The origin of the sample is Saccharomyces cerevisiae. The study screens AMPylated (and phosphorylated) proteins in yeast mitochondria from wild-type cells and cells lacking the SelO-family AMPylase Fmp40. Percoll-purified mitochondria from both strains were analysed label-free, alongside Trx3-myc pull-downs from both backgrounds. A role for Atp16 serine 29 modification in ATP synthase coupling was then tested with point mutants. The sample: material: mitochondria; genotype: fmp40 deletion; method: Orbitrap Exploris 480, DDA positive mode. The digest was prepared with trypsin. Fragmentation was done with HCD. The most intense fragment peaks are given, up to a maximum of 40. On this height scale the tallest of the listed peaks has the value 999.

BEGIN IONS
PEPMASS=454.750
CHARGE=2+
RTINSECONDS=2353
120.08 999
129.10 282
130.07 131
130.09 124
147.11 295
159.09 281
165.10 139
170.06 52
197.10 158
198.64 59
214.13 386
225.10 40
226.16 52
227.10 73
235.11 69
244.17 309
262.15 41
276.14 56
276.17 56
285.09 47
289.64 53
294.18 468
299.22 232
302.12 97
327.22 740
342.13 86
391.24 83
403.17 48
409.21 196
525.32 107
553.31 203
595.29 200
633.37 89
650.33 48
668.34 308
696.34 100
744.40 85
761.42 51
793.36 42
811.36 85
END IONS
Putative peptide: FQEIFPK (confidence 99%)
PTMs: none | Chemical formula: C45H65N9O11 | Theoretical neutral mass: 907.4804 Da | From protein: Protein MSS2, mitochondrial (MSS2, P40990) | Position in protein: 18-24 | Taxon: Saccharomyces cerevisiae | Observed mass: 907.485 Da | Stretches of unproven order: E3-I4
Matched peaks:
immonium F: 120.08
y1-H2O: 129.10
y1-NH3: 130.09
y1: 147.11
y2-H2O: 226.16
y2: 244.17
b2: 276.14
y3: 391.24
y5: 633.37
y6-NH3: 744.40
y6: 761.42